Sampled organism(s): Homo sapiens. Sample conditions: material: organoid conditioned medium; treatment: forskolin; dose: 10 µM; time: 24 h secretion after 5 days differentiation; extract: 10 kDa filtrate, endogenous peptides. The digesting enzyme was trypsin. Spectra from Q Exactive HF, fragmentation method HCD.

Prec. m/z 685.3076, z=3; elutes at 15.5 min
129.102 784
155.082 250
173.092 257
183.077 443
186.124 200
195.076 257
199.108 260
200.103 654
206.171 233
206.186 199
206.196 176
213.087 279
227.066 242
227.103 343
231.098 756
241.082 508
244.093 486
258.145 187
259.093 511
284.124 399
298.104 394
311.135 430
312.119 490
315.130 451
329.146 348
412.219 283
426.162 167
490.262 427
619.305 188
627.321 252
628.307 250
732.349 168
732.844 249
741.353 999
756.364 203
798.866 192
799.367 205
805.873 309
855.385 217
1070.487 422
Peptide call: EEAQDPEGKGEQEHSQQK (90%)
Formula: C82H128N26O36 | Theoretical neutral mass: 2052.8985 Da | Precursor mass error: +1.2 ppm | Share of listed intensity explained: 78% | Backbone bonds with an ion: 8 of 17 | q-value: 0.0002 | Protein: Chromogranin-A (CHGA, P10645) | Position in protein: 286-303 | Species: Homo sapiens | Measured neutral mass: 2052.901 Da | Stretches of unproven order: A3-Q4, P6-E7, G8-K9, G10-Q12, S15-K18
Assignments:
- y(1)-H2O, 129.10
- int GK, 186.12
- int PE-CO, 199.11
- int AQ, 200.10
- int DP, 213.09
- int PE, 227.10
- a(2), 231.10
- b(2)-H2O, 241.08
- int QD, 244.09
- y(2)-NH3, 258.15
- b(2), 259.09
- int PEG, 284.12
- int EAQ-H2O, 311.14
- b(3)-H2O, 312.12
- int AQD, 315.13
- int EAQ, 329.15
- int PEGK, 412.22
- y(4), 490.26
- y(11)-H2O^2, 619.31
- y(5), 627.32
- y(11)^2, 628.31
- y(13)-H2O^2, 732.35
- y(13)-NH3^2, 732.84
- y(13)^2, 741.35
- y(6), 756.36
- y(14)^2, 798.87
- y(14)^2 iso1, 799.37
- y(9), 1070.49